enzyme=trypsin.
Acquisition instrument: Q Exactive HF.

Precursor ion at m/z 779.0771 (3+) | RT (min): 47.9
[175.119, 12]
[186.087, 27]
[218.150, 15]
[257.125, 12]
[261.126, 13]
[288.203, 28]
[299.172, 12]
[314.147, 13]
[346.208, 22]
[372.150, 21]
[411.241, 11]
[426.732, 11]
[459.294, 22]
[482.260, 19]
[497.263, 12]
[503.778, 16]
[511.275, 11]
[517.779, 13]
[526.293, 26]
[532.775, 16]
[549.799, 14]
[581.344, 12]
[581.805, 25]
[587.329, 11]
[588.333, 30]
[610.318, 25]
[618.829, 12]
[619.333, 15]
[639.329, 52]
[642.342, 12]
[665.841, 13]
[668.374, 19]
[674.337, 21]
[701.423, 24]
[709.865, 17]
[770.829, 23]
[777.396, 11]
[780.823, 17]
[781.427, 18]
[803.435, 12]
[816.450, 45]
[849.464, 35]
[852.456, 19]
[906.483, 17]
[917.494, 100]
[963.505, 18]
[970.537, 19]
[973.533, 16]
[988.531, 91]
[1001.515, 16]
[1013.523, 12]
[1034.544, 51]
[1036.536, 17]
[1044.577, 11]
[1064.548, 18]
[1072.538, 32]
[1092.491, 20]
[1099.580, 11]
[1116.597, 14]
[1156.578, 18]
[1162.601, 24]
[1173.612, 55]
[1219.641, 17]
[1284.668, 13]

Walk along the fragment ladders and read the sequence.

The 3+ precursor ion, m/z 779.0771, has neutral mass 2334.209 Da.

y ions read from the C-terminal end; the starting point is water plus a proton (19.018):
y2 218.150: +199.132 = a gap that may be A + K (this step gives no order)
y3 346.208: +128.058 = Q
y4 459.294: +113.086 = L/I
y5 588.333: +129.039 = E
y6 701.423: +113.090 = L/I
y7 816.450: +115.027 = D
y8 917.494: +101.044 = T
y9 988.531: +71.037 = A
y10 1116.597: +128.066 = Q
y11 1173.612: +57.015 = G
What remains between the final y ion and the whole peptide (MH+)? 1161.60 = an unassigned stretch

b ions read from the N-terminal end; the starting point is a proton (1.007):
b2 261.126: +260.119 = a gap that may be L/I + M(+15.99), or P + Y (this step gives no order)
b4 511.275: +250.149 = a gap that may be H + L/I (this step gives no order)
b5 639.329: +128.054 = Q
b7 849.464: +210.135 = a gap that may be L/I + P (this step gives no order)
b8 906.483: +57.019 = G
b9 963.505: +57.022 = G
b10 1034.544: +71.039 = A
b11 1162.601: +128.057 = Q
b12 1219.641: +57.040 = G

These singly charged ions give only part of the sequence: [gap 260.119][gap 250.149]Q[gap 210.135]GGAQGQATDLELQ[gap 199.132]. Read L as L or I.

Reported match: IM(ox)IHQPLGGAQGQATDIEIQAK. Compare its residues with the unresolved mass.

The gap of 260.119 is IM(ox), calculated 260.119.
The gap of 250.149 is IH, calculated 250.143.
The gap of 210.135 is PL, calculated 210.137.
The gap of 199.132 is AK, calculated 199.132.
Total: 2334.200 Da calculated, 2334.209 Da from the precursor.

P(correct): 0.99
Annotated peaks: 186.087: int. QG, 218.150: y2, 257.125: int. GAQ, 261.126: b2, 299.172: int. LGGA, 314.147: int. QGQ, 346.208: y3, 459.294: y4, 482.260: b9++, 511.275: b4, 517.779: b10++, 549.799: y10-H2O++, 581.805: b11++, 588.333: y5, 610.318: b12++, 639.329: b5, 642.342: y12-H2O++, 665.841: b13-NH3++, 674.337: b13++, 701.423: y6, 709.865: b14++, 816.450: y7, 849.464: b7, 906.483: b8, 917.494: y8, 963.505: b9, 970.537: y9-H2O, 988.531: y9, 1034.544: b10, 1099.580: y10-NH3, 1116.597: y10, 1156.578: y11-NH3, 1162.601: b11, 1173.612: y11, 1219.641: b12